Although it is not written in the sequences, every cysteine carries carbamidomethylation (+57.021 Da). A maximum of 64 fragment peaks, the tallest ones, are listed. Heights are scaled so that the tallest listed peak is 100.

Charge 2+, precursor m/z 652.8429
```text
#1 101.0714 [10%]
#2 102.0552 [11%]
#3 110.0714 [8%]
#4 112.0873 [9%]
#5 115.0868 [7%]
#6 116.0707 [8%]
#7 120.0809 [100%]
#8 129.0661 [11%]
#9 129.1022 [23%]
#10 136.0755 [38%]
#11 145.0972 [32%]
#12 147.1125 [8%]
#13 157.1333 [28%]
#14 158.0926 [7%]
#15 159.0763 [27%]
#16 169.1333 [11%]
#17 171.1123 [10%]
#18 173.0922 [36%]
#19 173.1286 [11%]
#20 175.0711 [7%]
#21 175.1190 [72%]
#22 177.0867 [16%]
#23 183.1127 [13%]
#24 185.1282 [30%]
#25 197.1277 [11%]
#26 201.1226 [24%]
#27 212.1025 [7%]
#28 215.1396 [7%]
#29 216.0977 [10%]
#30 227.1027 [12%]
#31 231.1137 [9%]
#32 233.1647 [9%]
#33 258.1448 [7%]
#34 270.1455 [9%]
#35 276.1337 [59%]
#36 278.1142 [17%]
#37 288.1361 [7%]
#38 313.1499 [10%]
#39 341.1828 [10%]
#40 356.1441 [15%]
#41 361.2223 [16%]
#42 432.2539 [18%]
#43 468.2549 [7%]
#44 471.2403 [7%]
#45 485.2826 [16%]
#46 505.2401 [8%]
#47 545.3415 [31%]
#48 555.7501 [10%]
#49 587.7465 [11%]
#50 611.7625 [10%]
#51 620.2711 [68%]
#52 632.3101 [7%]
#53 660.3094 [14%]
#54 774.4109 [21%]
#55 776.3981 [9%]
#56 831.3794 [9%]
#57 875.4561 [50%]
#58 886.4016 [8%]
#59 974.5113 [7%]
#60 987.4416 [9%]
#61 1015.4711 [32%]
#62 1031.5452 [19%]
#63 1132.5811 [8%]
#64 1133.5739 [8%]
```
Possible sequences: {"TATGVTNDISAVR": "99%"}
Molecular formula: C53H93N17O21
Precursor error: -1.5 ppm
Share of listed intensity explained: 28%
Cleavages seen: 8 of 12
Observed mass: 1303.671 Da
Peptide ends: one end was not made by the enzyme
Residues the ladder does not order: T1-A2, N7-D8, S10-V12
What each peak is: 175.12 [y1] | 875.46 [y8] | 173.09 [b2] | 145.10 [a2] | 545.34 [y5] | 774.41 [y7] | 1031.55 [y10] | 432.25 [y4] | 313.15 [b4-H2O] | 112.09 [imm. R-NH3] | 1132.58 [y11] | 974.51 [y9] | 158.09 [y1-NH3] | 258.14 [TGV internal]

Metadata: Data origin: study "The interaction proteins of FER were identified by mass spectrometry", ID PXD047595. In terms of species, the sample is from Arabidopsis thaliana. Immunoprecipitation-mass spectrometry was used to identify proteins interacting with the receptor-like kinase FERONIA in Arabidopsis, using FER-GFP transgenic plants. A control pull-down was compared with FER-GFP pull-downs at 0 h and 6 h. Peptides were generated by digestion with trypsin. Precursors were fragmented using HCD; instrument: Q Exactive Plus.